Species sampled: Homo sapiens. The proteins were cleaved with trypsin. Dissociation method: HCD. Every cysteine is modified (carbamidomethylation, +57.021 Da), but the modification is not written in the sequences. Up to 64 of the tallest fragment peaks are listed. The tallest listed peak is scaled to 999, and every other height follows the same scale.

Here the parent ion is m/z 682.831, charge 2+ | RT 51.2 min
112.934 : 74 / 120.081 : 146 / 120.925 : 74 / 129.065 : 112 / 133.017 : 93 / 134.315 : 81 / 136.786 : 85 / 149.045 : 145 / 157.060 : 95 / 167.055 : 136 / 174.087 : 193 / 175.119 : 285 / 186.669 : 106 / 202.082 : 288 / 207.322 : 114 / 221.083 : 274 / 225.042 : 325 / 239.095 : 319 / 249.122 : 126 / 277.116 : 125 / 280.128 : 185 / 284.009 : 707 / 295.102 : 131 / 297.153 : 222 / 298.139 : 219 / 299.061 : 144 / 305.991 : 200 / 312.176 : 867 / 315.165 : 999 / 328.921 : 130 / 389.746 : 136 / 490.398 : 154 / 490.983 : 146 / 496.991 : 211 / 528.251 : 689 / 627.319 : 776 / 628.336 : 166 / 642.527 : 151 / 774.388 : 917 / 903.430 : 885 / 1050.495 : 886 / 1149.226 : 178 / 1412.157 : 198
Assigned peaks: 175.119 [y1], 312.176 [y2], 528.251 [y4], 627.319 [y5], 774.388 [y6], 903.430 [y7], 1050.495 [y8], 202.082 [b2], 315.165 [b3], 297.153 [b3-18], 298.139 [b3-17], 174.087 [a2], 249.122 [internal-FE-28], 277.116 [internal-FE], 120.081 [immonium F]
Call: NSLFEFVSEHR
Match probability: 0.99
Molecular formula: C61H89N17O19 | Calculated mass: 1363.6521 Da | Bond coverage: 8 of 10 | Source protein: Protein SSUH2 homolog (SSUH2, Q9Y2M2) | Organism: Homo sapiens | Measured neutral mass: 1363.647 Da | Order not shown by the fragments: N1-S2, S8-E9